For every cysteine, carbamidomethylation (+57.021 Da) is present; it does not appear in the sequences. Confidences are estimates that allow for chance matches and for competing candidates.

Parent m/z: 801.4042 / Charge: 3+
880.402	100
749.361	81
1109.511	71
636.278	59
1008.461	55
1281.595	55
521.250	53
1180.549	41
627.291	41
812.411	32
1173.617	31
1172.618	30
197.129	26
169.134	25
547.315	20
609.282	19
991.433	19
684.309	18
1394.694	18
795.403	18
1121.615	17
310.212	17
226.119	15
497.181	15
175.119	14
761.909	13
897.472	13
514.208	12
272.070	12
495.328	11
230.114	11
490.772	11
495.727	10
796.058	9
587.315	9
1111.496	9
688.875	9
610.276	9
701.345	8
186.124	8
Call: [-17.0265]-QCNKLGKPVITATQMLDSMQR (prob. 99%)
Calculated mass: 2401.1916 Da
Error: -0.3 ppm
Intensity explained: 81%
Backbone bonds with an ion: 14 of 20
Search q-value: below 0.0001
From protein: Pyruvate kinase (pyk, Q99TG5)
Position in protein: 265-285
Precursor neutral mass: 2401.191 Da
Peak assignments:
169.134,internal-PV-CO
175.119,y1
186.124,internal-GK
197.129,internal-PV
230.114,internal-TQ
272.070,b2
310.212,internal-PVI
495.727,y8-H2O²⁺
497.181,b4-NH3
514.208,b4
521.250,y4
609.282,b5-H2O
627.291,b5
636.278,y5
684.309,b6
688.875,b13-H2O²⁺
749.361,y6
761.909,b14²⁺
795.403,precursor-H2O³⁺
812.411,b7
880.402,y7
991.433,y8-NH3
1008.461,y8
1109.511,y9
1121.615,b10
1180.549,y10
1281.595,y11

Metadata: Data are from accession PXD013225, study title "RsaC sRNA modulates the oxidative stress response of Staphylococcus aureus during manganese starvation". The sample material stems from Staphylococcus aureus. Sample conditions: material: cytoplasmic proteins; method: label-free nanoLC-MS/MS. The protein sample was treated with trypsin for digestion.